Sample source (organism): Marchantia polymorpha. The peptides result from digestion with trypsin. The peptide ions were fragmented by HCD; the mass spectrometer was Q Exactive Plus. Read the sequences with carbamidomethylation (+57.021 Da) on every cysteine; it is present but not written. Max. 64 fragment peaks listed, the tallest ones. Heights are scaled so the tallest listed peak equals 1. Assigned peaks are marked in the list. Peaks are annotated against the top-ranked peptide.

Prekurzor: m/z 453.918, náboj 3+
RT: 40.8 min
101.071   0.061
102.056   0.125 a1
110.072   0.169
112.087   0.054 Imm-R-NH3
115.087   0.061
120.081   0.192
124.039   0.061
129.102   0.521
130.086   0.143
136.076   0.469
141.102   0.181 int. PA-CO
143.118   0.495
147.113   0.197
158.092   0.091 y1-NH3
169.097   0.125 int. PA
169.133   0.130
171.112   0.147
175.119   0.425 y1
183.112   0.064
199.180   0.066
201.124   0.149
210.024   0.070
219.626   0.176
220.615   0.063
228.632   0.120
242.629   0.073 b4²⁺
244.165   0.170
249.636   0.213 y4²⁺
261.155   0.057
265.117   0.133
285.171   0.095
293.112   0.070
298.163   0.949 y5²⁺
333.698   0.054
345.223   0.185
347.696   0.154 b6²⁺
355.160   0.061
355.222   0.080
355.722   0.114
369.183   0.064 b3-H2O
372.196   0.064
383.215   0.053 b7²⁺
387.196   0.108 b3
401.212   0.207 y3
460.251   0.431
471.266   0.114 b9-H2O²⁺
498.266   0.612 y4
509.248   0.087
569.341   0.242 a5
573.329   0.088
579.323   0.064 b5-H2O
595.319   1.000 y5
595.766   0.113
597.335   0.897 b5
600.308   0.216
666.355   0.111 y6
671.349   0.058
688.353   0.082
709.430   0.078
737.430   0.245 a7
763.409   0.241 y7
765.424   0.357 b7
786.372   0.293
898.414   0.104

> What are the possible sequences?
* ERTPLPAPPPER: 99%

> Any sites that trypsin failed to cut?
1 (after R2).

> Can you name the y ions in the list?
y1, y3, y4, y5, y6 and y7.

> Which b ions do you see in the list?
b3, b4, b5, b6 and b7.